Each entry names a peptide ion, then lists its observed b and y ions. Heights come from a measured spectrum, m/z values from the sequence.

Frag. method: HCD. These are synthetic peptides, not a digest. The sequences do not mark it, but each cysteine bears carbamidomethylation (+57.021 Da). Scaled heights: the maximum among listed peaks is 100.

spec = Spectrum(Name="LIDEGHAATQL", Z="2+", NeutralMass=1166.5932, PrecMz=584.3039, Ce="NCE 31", mz_array=np.array([132.102, 227.175, 260.160, 342.202, 361.208, 454.727, 640.341, 665.325, 697.363, 736.362, 807.400, 826.405, 908.447, 941.432, 1036.506, 1054.516]), intensity_array=np.array([26, 50, 10, 14, 6, 5, 6, 9, 8, 30, 31, 6, 32, 100, 21, 18]), ion=["y1", "b2", "y2", "b3", "y3", "b9 2+", "y6", "b6", "y7", "b7", "b8", "y8", "b9", "y9", "b10", "y10"])

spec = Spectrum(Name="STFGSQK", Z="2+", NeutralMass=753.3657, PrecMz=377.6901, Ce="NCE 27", mz_array=np.array([147.113, 189.087, 275.171, 283.650, 334.174, 362.203, 393.177, 419.225, 566.293, 667.341]), intensity_array=np.array([6, 28, 4, 11, 3, 9, 1, 49, 100, 6]), ion=["y1", "b2", "y2", "y5 2+", "y6 2+", "y3", "b4", "y4", "y5", "y6"])

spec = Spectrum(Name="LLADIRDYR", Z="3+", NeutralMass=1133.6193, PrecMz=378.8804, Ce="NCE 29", mz_array=np.array([175.119, 227.175, 305.159, 338.182, 361.701, 419.214, 453.209, 454.733, 511.275]), intensity_array=np.array([11, 4, 1, 20, 100, 4, 5, 30, 40]), ion=["y1", "b2", "y4 2+", "y2", "y5 2+", "y6 2+", "y3", "y7 2+", "y8 2+"])

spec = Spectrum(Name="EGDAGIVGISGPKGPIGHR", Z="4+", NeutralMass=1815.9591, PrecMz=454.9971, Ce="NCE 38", mz_array=np.array([175.119, 187.071, 302.098, 312.178, 369.199, 373.135, 382.730, 430.157, 431.256, 459.767, 482.283, 482.284, 503.283, 543.241, 559.825, 579.336, 588.336, 636.358, 637.870, 764.453, 861.505, 918.527, 1005.559]), intensity_array=np.array([81, 16, 6, 7, 33, 4, 6, 17, 23, 37, 11, 11, 100, 11, 14, 52, 100, 99, 40, 21, 15, 14, 13]), ion=["y1", "b2", "b3", "y2", "y3", "b4", "y7 2+", "b5", "y8 2+", "y9 2+", "y4", "y15 3+", "y10 2+", "b6", "y11 2+", "y5", "y12 2+", "y6", "y13 2+", "y7", "y8", "y9", "y10"])

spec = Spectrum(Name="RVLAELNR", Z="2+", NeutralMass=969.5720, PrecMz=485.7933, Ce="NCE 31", mz_array=np.array([175.119, 256.177, 369.261, 402.246, 440.298, 531.289, 569.341, 602.326, 682.425, 715.410, 796.468, 814.478]), intensity_array=np.array([73, 4, 10, 56, 22, 9, 100, 26, 38, 60, 60, 94]), ion=["y1", "b2", "b3", "y3", "b4", "y4", "b5", "y5", "b6", "y6", "b7", "y7"])

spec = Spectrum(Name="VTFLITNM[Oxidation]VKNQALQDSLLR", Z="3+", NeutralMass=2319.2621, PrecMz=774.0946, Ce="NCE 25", mz_array=np.array([175.119, 201.123, 288.203, 348.192, 366.206, 401.287, 422.748, 458.267, 461.276, 488.319, 574.360, 579.317, 582.328, 603.346, 639.350, 643.365, 675.408, 692.899, 703.379, 731.405, 738.898, 766.417, 795.440, 823.438, 844.489, 859.469, 873.962, 915.526, 930.504, 936.486, 987.046, 1035.554, 1043.584, 1060.580, 1111.104, 1157.627, 1277.692, 1285.722, 1476.788]), intensity_array=np.array([8, 29, 6, 20, 4, 3, 7, 2, 34, 12, 13, 2, 2, 21, 6, 14, 3, 8, 20, 36, 21, 8, 4, 23, 35, 3, 100, 20, 84, 3, 37, 4, 6, 51, 10, 7, 2, 2, 1]), ion=["y1", "b2", "y2", "b3", "y6 2+", "y3", "y7 2+", "y8 2+", "b4", "y4", "b5", "y10 2+", "b10 2+", "y5", "b11 2+", "y11 2+", "b6", "y12 2+", "b12 2+", "y6", "b13 2+", "y13 2+", "b14 2+", "y14 2+", "y7", "b15 2+", "y15 2+", "y8", "y16 2+", "b8", "y17 2+", "b9", "y9", "y18 2+", "y19 2+", "y10", "b11", "y11", "b13"])

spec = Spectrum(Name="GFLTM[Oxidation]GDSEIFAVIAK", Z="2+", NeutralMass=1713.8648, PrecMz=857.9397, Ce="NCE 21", mz_array=np.array([147.113, 205.097, 218.150, 318.181, 331.234, 419.229, 430.302, 501.340, 566.264, 623.286, 648.408, 648.829, 699.353, 738.313, 755.895, 761.492, 825.345, 829.429, 890.535, 954.387, 977.567, 1067.471, 1092.594, 1149.615, 1214.540, 1285.577, 1296.650, 1384.645, 1397.698, 1497.729]), intensity_array=np.array([7, 10, 31, 23, 59, 28, 16, 14, 24, 6, 21, 9, 100, 11, 67, 12, 3, 4, 7, 6, 18, 13, 9, 63, 5, 7, 34, 21, 21, 9]), ion=["y1", "b2", "y2", "b3", "y3", "b4", "y4", "y5", "b5", "b6", "y6", "y12 2+", "y13 2+", "b7", "y14 2+", "y7", "b8", "y15 2+", "y8", "b9", "y9", "b10", "y10", "y11", "b11", "b12", "y12", "b13", "y13", "b14"])

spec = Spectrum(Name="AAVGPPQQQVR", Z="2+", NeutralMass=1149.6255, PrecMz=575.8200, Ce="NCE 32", mz_array=np.array([143.081, 175.119, 242.150, 274.187, 299.171, 329.685, 378.212, 396.224, 402.246, 426.738, 455.249, 493.277, 504.783, 530.305, 540.301, 621.336, 658.363, 749.394, 755.416, 852.469, 877.453, 909.490, 976.521, 1008.559, 1079.596]), intensity_array=np.array([8, 6, 5, 3, 7, 1, 14, 1, 4, 100, 27, 1, 6, 6, 1, 1, 4, 1, 45, 36, 1, 44, 1, 5, 1]), ion=["b2", "y1", "b3", "y2", "b4", "y5 2+", "y6 2+", "b5", "y3", "y7 2+", "y8 2+", "b6", "y9 2+", "y4", "y10 2+", "b7", "y5", "b8", "y6", "y7", "b9", "y8", "b10", "y9", "y10"])

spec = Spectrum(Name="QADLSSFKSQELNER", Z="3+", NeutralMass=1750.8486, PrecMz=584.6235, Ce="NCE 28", mz_array=np.array([175.119, 200.103, 266.148, 304.162, 315.130, 394.698, 418.204, 438.215, 502.262, 531.289, 575.796, 602.278, 611.291, 619.312, 660.331, 662.828, 667.833, 719.370, 749.346, 776.884, 788.390, 789.376, 812.402, 875.422, 877.441, 964.473, 1003.517, 1150.585]), intensity_array=np.array([5, 7, 1, 2, 4, 1, 9, 1, 19, 14, 15, 2, 2, 44, 17, 100, 1, 18, 1, 40, 10, 2, 13, 36, 1, 1, 5, 1]), ion=["y1", "b2", "y4 2+", "y2", "b3", "y6 2+", "y3", "y7 2+", "y8 2+", "y4", "y9 2+", "b6", "b11 2+", "y10 2+", "y5", "y11 2+", "b12 2+", "y12 2+", "b7", "y13 2+", "y6", "b14 2+", "y14 2+", "y7", "b8", "b9", "y8", "y9"])

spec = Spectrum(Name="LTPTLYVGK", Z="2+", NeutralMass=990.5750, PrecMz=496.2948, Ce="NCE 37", mz_array=np.array([147.113, 204.134, 215.139, 303.203, 312.192, 389.229, 439.753, 466.266, 579.350, 680.398, 777.451, 878.498]), intensity_array=np.array([24, 87, 74, 80, 72, 69, 2, 77, 74, 100, 68, 2]), ion=["y1", "y2", "b2", "y3", "b3", "y7 2+", "y8 2+", "y4", "y5", "y6", "y7", "y8"])

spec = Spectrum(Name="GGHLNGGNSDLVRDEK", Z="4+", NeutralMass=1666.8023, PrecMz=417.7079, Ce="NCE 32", mz_array=np.array([115.050, 147.113, 252.109, 274.145, 276.155, 323.680, 365.193, 380.222, 437.735, 479.236, 481.251, 536.258, 538.273, 547.283, 566.783, 593.279, 639.321, 646.352, 759.436, 874.463]), intensity_array=np.array([16, 100, 66, 13, 89, 13, 26, 39, 17, 12, 48, 13, 24, 30, 17, 23, 12, 32, 21, 23]), ion=["b2", "y1", "b3", "y4 2+", "y2", "y5 2+", "b4", "y6 2+", "y7 2+", "b5", "y8 2+", "b6", "y9 2+", "y4", "y10 2+", "b7", "b13 2+", "y5", "y6", "y7"])